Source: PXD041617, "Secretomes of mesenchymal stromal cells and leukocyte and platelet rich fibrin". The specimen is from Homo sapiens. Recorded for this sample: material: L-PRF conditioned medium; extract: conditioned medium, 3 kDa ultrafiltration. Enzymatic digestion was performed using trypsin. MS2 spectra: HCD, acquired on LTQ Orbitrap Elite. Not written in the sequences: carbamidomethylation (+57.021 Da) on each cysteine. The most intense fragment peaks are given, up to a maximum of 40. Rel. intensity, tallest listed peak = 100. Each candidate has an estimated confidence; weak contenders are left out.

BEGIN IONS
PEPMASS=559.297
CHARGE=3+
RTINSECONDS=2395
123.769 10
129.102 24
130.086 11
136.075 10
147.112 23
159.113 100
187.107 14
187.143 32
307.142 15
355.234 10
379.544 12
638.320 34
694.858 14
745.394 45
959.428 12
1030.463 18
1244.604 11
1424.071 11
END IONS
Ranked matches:
1. SVTISWTRQNGEAVK (fairly high)
PTMs: none; Elemental formula: C72H118N22O24; Monoisotopic mass: 1674.8689 Da; Matched intensity: 65%; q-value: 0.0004; Protein match: Immunoglobulin heavy constant mu (IGHM, P01871); Protein's organism: Homo sapiens; Observed mass: 1674.869 Da; Specificity: one end was not made by the enzyme
Fragment ions: 159.11 = y3++, 745.39 = y7, 638.32 = y11++, 129.10 = y1-H2O, 147.11 = y1, 187.11 = b2, 694.86 = y12++, 130.09 = y1-NH3